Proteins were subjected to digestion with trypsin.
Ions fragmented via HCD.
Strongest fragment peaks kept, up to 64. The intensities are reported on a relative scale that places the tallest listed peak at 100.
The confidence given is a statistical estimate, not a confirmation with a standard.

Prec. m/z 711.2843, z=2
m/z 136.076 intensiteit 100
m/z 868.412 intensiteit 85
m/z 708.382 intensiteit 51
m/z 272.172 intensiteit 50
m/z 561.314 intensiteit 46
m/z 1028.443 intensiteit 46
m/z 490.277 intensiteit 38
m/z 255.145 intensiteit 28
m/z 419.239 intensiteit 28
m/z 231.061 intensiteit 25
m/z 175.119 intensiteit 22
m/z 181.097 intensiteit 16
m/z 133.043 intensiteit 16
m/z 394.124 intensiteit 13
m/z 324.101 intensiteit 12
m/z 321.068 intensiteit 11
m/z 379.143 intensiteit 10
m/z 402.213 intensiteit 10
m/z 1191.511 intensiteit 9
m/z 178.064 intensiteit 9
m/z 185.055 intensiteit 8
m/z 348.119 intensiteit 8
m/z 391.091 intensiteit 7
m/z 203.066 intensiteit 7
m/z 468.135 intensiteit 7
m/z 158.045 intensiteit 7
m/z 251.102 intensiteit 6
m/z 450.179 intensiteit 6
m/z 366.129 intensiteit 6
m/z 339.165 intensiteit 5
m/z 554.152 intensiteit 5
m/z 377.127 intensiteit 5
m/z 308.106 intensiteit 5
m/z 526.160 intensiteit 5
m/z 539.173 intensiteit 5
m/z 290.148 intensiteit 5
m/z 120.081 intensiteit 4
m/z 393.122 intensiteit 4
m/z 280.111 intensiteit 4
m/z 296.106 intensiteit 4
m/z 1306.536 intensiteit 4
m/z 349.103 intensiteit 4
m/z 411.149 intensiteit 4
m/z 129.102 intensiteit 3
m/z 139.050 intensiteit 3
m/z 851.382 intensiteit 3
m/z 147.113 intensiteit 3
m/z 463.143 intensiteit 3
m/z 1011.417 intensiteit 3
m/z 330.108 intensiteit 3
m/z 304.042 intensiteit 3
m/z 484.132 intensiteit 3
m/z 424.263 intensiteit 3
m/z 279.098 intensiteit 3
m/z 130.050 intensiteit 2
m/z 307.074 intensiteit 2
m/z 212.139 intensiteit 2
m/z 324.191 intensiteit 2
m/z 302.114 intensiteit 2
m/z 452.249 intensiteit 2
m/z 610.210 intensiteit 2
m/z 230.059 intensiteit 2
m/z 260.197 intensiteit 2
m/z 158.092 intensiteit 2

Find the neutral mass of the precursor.
Subtract 1.00728 from the m/z and multiply the result by 2: 1420.554 Da.

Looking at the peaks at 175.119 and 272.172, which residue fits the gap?
The residue matching the gap of 97.053 is proline (P), residue mass 97.053.

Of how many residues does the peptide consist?
The peptide has 11 residues.

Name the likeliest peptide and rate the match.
{"N[Deamidated]DYC[Carbamidomethyl]C[Carbamidomethyl]FAAFPR": "99%"}

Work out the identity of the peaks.
175.12  y1
272.17  y2
419.24  y3
490.28  y4
561.31  y5
708.38  y6
868.41  y7
1028.44  y8
1191.51  y9
1306.54  y10
231.06  b2
394.12  b3
554.15  b4
158.09  y1-17
255.15  y2-17
402.21  y3-17
851.38  y7-17
1011.42  y8-17
203.07  a2
366.13  a3
526.16  a4
251.10  int(DY-28)
279.10  int(DY)
280.11  int(C[Carbamidomethyl]F-28)
290.15  int(FAA)
296.11  int(YC[Carbamidomethyl]-28)
308.11  int(C[Carbamidomethyl]F)
321.07  int(C[Carbamidomethyl]C[Carbamidomethyl])
324.10  int(YC[Carbamidomethyl])
379.14  int(C[Carbamidomethyl]FA)
450.18  int(C[Carbamidomethyl]FAA)
468.14  int(C[Carbamidomethyl]C[Carbamidomethyl]F)
484.13  int(YC[Carbamidomethyl]C[Carbamidomethyl])
539.17  int(C[Carbamidomethyl]C[Carbamidomethyl]FA)
120.08  immonium F
133.04  immonium C(cam)
136.08  immonium Y

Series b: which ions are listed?
b2, b3 and b4.

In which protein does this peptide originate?
Neural cell adhesion molecule L1-like protein (CHL1, O00533), residues 200 to 210.

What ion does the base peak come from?
It is immonium Y at m/z 136.076: the immonium ion of tyrosine.